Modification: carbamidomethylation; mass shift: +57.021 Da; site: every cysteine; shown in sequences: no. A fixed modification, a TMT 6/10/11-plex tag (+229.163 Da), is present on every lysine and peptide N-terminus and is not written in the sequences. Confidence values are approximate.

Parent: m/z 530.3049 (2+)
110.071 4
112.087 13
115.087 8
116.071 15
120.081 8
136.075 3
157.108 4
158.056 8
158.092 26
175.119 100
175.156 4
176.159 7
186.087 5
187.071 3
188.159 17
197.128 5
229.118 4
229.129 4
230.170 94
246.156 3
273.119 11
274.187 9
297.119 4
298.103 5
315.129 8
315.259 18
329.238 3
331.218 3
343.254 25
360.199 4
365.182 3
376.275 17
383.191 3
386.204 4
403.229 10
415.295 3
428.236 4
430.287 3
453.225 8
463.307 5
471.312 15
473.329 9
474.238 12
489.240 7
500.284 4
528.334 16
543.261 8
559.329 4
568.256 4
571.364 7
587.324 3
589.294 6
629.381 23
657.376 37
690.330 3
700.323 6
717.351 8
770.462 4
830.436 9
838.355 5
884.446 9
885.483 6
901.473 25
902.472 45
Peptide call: LQGEIDR (80%); alternatively LQGELDR (20%)
Neutral mass: 1058.595 Da
Marked peaks (best match):
- immonium R-17, 112.087
- y1-18, 157.108
- y1-17, 158.092
- y1, 175.119
- cleaved tag, 230.170
- y2-17, 273.119
- int. QGE-18, 297.119
- int. QGE, 315.129
- a1, 315.259
- b1, 343.254
- y3-17, 386.204
- y3, 403.229
- b2, 471.312
- b3, 528.334
- y5, 589.294
- a4, 629.381
- b4, 657.376
- y6-17, 700.323
- y6, 717.351
- b5, 770.462
- b6, 885.483

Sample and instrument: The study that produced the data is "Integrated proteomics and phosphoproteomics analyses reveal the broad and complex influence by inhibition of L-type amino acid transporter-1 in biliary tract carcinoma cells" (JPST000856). The sample was taken from Homo sapiens. Experimental condition: strain: KKU-213; material: biliary tract cancer cells; extract: whole proteome. The sample was digested using trypsin. Instrument used: Q Exactive.